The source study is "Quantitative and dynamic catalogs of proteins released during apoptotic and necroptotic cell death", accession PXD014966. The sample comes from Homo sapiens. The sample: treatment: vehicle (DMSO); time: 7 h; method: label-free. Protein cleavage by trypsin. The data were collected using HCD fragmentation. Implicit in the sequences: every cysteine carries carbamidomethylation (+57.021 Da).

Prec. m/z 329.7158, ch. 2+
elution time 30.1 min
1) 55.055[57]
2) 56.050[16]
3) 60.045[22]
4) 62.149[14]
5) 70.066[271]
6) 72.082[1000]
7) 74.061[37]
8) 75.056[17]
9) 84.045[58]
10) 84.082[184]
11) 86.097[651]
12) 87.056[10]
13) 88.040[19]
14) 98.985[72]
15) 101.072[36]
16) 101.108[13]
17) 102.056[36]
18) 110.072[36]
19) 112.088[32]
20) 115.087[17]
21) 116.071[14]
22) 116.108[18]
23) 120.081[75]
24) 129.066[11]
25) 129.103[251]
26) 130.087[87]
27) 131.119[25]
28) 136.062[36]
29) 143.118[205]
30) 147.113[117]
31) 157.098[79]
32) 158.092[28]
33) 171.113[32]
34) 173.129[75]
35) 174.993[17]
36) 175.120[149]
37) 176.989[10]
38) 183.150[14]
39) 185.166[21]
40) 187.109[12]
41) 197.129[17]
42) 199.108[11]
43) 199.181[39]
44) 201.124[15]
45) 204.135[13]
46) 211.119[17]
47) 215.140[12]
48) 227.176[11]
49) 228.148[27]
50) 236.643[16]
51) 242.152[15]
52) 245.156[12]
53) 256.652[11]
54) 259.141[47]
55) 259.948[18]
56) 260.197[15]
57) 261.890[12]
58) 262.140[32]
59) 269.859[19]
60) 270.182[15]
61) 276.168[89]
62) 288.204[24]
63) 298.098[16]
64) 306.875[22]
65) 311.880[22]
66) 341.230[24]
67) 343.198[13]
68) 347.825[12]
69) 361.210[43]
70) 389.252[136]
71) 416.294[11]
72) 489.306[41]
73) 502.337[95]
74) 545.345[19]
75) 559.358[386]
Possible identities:
* VGIKGGK | 50%
* VIGKGGK | 20%
These differ by one swap of neighbours.
Fragment ions for the first candidate: y1 = 147.113, y2 = 204.135, y4 = 389.252, y5 = 502.337, y6 = 559.358, b2 = 157.098, b3 = 270.182, y1-NH3 = 130.087, y2-NH3 = 187.109, a2 = 129.103, int GI-CO = 143.118, int GI = 171.113, V immonium = 72.082, K-NH3 immonium = 84.082, L/I immonium = 86.097, K immonium = 101.108